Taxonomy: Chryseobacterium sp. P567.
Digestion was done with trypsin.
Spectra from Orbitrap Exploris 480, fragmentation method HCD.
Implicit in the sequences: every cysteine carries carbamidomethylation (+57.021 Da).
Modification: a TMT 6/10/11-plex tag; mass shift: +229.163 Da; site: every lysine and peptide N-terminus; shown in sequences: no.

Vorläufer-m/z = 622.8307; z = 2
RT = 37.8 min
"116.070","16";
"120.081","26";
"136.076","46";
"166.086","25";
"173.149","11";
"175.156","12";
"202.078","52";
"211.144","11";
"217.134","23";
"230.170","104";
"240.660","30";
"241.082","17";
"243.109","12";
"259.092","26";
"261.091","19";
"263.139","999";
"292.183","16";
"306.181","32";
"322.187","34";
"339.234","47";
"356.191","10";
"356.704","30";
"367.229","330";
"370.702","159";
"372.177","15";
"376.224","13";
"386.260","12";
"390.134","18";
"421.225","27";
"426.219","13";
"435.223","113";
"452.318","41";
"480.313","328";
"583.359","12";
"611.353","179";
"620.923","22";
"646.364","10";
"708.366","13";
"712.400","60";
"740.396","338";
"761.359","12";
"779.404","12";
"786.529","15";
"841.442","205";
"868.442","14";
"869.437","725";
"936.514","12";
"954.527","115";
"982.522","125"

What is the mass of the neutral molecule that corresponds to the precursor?
A neutral mass of 1243.647 Da follows from (m/z − 1.00728) × 2.

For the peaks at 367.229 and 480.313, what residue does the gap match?
The peaks are 113.084 apart, matching leucine or isoleucine (L/I) with residue mass 113.084.

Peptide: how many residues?
8 residues in total.

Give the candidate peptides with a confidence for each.
HIMEELPF, probability 0.99

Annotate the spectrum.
{"166.09": "y(1)", "263.14": "y(2)", "376.22": "y(3)", "367.23": "b(1)", "480.31": "b(2)", "611.35": "b(3)", "740.40": "b(4)", "370.70": "b(4)^2", "869.44": "b(5)", "435.22": "b(5)^2", "982.52": "b(6)", "426.22": "b(5)-H2O^2", "339.23": "a(1)", "452.32": "a(2)", "583.36": "a(3)", "712.40": "a(4)", "841.44": "a(5)", "954.53": "a(6)", "211.14": "int. LP", "241.08": "int. EE-H2O", "259.09": "int. EE", "261.09": "int. ME", "372.18": "int. EEL", "390.13": "int. MEE", "120.08": "F immonium", "230.17": "tag ion"}

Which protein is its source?
Adenylosuccinate lyase (EU348_03110, A0A411DIM8, Chryseobacterium indologenes), residues 363 to 370; it is shared, with other genes numbering 4.

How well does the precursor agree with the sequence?
m/z calculated: 622.8310. Resulting error: -0.4 ppm.

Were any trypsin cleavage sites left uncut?
None.